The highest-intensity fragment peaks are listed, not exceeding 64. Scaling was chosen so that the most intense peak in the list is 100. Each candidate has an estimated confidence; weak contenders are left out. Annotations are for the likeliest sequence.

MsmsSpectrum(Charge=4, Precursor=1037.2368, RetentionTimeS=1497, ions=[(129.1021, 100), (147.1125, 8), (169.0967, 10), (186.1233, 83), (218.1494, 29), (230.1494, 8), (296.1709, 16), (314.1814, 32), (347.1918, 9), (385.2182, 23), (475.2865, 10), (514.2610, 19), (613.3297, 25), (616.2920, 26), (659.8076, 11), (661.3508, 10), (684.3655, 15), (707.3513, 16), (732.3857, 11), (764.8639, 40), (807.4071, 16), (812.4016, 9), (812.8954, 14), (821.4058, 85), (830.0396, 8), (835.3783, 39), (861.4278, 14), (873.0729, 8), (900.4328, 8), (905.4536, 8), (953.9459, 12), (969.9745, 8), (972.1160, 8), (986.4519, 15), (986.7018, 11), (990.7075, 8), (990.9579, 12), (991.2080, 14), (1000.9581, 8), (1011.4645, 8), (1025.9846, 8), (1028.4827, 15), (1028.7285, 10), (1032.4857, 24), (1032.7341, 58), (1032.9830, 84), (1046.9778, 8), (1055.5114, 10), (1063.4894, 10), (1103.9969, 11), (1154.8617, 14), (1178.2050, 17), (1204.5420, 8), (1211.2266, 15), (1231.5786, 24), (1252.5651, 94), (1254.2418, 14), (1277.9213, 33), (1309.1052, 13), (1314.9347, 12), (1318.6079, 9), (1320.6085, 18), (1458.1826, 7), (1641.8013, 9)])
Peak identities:
y1 +K	147.1125
y2 +A	218.1494
y3 +E	347.1918
y4 +K	475.2865
y6 +GE	661.3508
y7 +A	732.3857
y8 +E	861.4278
y10 +SD	1063.4894
y12 +PA	1231.5786
y12(2+)	616.2920
y13 +S	1318.6079
y13(2+)	659.8076
y18(2+)	953.9459
y20(2+) +GE	1046.9778
y21(2+) +N	1103.9969
y24(2+) +PAE	1252.5651
y24(3+)	835.3783
y25(2+) +L	1309.1052
y25(3+)	873.0729
y33(3+)	1178.2050
y34(3+) +V	1211.2266
y35(3+) +E	1254.2418
y36(3+) +A	1277.9213
y37(3+) +Q	1320.6085
y37(4+)	990.7075
b2 +GK	186.1233
b3 +Q	314.1814
b4 +A	385.2182
b5 +E	514.2610
b6 +V	613.3297
b7 +A	684.3655
b10 +NQE	1055.5114
b13(2+) +TKE	707.3513
b14(2+) +D	764.8639
b15 +L	1641.8013
b15(2+)	821.4058
b17(2+) +PA	905.4536
b18(2+) +E	969.9745
b27(3+)	972.1160
y1-H2O	129.1021
b2-NH3	169.0967
b3-H2O	296.1709
b15-H2O(2+)	812.4016
b15-NH3(2+)	812.8954
p-H2O(4+)	1032.4857
p-NH3(4+)	1032.7341
int TK	230.1494
y37(4+) iso1	990.9579
y37(4+) iso2	991.2080
p-NH3(4+) iso1	1032.9830
First choice: GKQAEVANQETKEDLPAENGETKTEESPASDEAGEKEAK selected as M+1 (90%)
Elemental formula: C169H274N48O73
Calculated mass: 4143.9204 Da
Intensity explained: 89%
Source protein: Non-histone chromosomal protein HMG-14 (HMGN1, P05114)
Location: 60-98
Taxon: Homo sapiens
Neutral mass: 4144.918 Da (M+1 peak)
Order not shown by the fragments: G1-K2, N8-E10, T11-E13, P16-A17, G20-E21, T22-E26, P28-A29, S30-D31, G34-E35

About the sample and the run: Taxonomy: Homo sapiens. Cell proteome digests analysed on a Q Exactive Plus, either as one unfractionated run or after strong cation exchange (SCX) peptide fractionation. Sample conditions: method: strong cation exchange fractionation; extract: strong cation exchange peptide fraction; fraction: SCX fraction 4. Enzyme used for proteolysis: trypsin. These are HCD spectra.